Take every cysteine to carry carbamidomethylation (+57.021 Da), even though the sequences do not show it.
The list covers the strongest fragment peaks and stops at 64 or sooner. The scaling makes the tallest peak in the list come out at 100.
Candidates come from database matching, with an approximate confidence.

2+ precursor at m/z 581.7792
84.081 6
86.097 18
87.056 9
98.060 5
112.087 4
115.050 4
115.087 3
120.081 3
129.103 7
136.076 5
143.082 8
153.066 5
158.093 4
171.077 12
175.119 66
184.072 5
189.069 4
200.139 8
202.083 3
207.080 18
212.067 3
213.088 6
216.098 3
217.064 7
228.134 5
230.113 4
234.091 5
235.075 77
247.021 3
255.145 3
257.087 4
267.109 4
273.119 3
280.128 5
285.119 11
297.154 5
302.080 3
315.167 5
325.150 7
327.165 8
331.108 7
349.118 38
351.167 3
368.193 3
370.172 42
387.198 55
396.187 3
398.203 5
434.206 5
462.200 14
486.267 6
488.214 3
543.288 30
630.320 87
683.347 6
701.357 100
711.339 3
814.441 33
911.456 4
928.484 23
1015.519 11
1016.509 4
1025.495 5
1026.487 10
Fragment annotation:
Imm-L/I 86.097
Imm-N 87.056
Imm-R-17 112.087
y1-17 158.093
b2-64 171.077
y1 175.119
internal-SN-18 184.072
internal-NL-28 200.139
internal-SN 202.083
a2 207.080
internal-PD 213.088
internal-ASG 216.098
b2-18 217.064
internal-NL 228.134
b2 235.075
y2-17 273.119
b3-64 285.119
internal-SNL-18 297.154
internal-SNL 315.167
b3-18 331.108
b3 349.118
y3-17 370.172
y3 387.198
b4-64 398.203
a4 434.206
b4 462.200
y4 486.267
y5 543.288
y6 630.320
y7-18 683.347
y7 701.357
y8 814.441
y9-17 911.456
y9 928.484
y10 1015.519
Best hit: M(+15.99)SNLASGVPDR
Posterior probability: 0.99
Alternatives: none in contention
Elemental formula: C46H79N15O18S
Theoretical neutral mass: 1161.5448 Da
Intensity explained: 85%
Cleavages seen: 9 of 10
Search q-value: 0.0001
Measured neutral mass: 1161.544 Da
Stretches of unproven order: P9-D10

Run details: The sample was digested using trypsin. The fragmentation method was HCD, and the measurements were made on Q Exactive.